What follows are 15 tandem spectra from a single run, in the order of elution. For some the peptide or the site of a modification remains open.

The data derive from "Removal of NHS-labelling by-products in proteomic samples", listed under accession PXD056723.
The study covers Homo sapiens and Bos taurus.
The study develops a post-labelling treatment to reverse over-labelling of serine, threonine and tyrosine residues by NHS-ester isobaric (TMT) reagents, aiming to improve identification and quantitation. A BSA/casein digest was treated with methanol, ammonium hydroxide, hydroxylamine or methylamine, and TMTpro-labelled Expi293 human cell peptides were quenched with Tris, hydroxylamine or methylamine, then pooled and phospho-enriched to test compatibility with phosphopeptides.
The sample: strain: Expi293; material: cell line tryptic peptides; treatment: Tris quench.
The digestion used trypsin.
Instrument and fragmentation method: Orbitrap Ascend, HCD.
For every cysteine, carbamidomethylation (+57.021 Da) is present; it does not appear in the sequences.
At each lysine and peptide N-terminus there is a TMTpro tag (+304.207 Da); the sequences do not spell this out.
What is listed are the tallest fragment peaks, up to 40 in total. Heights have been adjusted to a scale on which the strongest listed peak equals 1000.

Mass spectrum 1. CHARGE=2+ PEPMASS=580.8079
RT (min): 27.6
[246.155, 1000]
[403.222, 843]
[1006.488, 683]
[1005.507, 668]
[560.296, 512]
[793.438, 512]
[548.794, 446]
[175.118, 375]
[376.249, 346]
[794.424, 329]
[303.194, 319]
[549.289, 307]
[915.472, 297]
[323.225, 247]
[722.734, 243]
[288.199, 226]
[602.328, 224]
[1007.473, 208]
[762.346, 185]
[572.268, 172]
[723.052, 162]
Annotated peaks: -
Assignment: unknown

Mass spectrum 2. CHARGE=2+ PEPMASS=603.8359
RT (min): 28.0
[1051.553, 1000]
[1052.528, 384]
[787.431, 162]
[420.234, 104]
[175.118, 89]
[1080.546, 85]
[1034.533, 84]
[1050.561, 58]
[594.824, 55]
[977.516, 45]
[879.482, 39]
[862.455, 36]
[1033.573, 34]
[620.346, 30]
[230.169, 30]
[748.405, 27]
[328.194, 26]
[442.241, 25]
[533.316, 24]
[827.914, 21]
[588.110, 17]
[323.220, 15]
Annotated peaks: -
Assignment: unidentified

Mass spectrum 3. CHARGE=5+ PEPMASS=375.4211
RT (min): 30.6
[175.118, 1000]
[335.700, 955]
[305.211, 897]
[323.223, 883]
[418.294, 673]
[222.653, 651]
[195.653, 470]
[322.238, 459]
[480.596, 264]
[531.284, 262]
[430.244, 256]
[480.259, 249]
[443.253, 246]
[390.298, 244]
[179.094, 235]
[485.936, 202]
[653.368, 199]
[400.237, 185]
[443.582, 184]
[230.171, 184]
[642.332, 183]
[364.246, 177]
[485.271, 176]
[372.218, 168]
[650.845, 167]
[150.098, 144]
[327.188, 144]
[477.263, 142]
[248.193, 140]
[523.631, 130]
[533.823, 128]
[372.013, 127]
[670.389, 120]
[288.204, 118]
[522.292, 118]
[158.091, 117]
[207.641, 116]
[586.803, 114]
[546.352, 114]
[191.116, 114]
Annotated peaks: -
Assignment: no confident match

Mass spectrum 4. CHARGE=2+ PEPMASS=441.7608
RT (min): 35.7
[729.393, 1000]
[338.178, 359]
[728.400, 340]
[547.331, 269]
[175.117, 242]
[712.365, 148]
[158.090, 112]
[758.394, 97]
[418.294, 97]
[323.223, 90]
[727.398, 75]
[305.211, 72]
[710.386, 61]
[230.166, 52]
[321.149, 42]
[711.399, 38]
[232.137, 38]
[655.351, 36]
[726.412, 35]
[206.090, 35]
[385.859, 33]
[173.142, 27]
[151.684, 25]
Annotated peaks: -
Assignment: none found

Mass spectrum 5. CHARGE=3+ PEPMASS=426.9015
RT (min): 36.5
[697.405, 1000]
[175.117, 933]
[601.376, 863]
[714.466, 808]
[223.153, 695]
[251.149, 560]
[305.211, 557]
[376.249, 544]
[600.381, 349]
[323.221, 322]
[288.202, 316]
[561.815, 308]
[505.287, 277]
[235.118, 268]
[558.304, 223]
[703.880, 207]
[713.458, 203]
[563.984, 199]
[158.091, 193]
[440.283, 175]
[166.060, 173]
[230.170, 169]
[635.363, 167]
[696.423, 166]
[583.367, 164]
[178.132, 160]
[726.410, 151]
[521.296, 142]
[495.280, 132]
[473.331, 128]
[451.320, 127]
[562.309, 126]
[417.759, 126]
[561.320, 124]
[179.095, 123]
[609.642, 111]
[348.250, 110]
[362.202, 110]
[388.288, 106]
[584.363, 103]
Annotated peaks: -
Assignment: none found

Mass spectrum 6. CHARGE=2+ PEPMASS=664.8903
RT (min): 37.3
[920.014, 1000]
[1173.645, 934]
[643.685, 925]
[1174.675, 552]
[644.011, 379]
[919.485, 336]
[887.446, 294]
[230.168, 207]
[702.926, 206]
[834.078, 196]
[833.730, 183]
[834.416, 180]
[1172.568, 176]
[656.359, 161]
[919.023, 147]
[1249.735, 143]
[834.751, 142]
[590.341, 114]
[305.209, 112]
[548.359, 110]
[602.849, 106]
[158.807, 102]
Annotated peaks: -
Assignment: unidentified

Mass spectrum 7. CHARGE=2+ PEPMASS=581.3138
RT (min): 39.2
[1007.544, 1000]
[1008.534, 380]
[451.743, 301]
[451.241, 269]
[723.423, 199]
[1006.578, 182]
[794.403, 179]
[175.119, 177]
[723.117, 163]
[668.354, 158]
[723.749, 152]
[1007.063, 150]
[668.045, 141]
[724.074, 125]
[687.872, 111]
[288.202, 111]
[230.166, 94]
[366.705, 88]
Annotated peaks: -
Assignment: not identified

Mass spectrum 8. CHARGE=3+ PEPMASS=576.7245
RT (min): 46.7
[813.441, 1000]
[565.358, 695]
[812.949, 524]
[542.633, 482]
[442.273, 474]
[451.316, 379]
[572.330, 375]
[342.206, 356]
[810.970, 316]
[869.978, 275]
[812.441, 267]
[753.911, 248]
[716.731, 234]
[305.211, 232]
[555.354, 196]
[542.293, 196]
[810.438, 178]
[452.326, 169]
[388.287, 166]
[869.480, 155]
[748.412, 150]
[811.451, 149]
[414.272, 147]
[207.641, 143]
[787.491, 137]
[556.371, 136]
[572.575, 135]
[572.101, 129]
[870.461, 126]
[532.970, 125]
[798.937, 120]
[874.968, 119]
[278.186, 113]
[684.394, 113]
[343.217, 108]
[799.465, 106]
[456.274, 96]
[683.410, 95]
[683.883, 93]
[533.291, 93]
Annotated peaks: -
Assignment: not identified

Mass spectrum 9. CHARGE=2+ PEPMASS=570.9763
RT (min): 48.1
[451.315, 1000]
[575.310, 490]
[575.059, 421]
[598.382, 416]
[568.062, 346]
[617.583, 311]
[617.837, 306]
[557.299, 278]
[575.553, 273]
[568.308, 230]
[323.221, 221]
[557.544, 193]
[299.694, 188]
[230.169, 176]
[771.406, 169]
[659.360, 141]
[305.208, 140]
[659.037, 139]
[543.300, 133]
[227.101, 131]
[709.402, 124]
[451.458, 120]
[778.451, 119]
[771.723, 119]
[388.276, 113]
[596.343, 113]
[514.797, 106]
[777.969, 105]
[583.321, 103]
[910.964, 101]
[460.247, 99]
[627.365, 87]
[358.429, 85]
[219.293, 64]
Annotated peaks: -
Assignment: no peptide assigned

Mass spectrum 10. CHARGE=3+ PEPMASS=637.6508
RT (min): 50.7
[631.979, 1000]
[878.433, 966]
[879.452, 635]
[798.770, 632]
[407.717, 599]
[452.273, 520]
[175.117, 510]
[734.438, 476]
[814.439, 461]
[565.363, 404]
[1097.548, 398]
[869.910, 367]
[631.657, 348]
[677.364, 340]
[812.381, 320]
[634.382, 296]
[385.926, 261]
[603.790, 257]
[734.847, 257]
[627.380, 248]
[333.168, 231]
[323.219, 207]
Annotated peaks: y1 +R 175.117; y5 677.364; y6 +H 814.439; y6++ 407.717; b1 +F 452.273; b2 +I 565.363; b10++ 812.381; prec-H2O+++ 631.657; prec-NH3+++ 631.979
Assignment: FICEQDHQNFLR, 85%

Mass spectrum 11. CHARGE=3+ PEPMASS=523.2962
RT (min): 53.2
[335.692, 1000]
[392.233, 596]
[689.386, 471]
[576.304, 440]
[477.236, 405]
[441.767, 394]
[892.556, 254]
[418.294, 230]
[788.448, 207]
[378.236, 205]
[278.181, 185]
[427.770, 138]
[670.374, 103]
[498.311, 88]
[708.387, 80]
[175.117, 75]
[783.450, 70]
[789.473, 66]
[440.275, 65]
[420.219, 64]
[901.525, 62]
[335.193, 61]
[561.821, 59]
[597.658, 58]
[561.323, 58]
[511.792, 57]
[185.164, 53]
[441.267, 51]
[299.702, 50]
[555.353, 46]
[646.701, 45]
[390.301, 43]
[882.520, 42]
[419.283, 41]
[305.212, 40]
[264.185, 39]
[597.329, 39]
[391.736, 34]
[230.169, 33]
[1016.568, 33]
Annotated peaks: -
Assignment: not identified

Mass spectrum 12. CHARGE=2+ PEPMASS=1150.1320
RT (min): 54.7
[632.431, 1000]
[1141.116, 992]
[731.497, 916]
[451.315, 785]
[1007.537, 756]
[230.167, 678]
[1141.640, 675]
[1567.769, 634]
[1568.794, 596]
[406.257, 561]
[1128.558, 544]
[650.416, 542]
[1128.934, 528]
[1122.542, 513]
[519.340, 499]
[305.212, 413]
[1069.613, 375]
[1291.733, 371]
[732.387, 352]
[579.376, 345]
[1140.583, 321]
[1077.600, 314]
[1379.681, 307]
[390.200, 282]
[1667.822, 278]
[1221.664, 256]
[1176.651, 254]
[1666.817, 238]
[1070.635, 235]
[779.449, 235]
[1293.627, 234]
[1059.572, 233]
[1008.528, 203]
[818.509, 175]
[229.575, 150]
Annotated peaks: -
Assignment: no confident match

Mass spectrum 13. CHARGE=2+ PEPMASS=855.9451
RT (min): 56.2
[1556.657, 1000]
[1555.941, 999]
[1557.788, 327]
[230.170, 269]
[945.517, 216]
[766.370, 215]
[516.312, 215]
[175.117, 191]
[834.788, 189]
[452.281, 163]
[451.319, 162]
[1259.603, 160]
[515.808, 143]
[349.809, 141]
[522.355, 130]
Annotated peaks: y1 +R 175.117; y4 +DLI 516.312; y8 945.517; y11 +AQD 1259.603; b1 +F 452.281
Assignment: FAQDVSQDDLIR, 85%

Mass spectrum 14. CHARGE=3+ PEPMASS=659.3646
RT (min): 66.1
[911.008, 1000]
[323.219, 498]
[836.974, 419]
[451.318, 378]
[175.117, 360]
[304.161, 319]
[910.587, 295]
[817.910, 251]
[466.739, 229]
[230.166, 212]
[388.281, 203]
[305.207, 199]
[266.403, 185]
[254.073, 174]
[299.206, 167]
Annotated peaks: -
Assignment: not identified

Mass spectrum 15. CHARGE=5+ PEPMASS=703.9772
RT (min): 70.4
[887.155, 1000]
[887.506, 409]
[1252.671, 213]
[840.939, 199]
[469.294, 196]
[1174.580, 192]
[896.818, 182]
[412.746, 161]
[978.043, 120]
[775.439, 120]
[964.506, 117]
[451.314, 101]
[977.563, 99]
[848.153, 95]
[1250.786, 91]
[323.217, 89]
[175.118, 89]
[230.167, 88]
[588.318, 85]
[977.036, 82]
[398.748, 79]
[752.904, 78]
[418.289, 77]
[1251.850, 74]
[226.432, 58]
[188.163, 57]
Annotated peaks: -
Assignment: no peptide assigned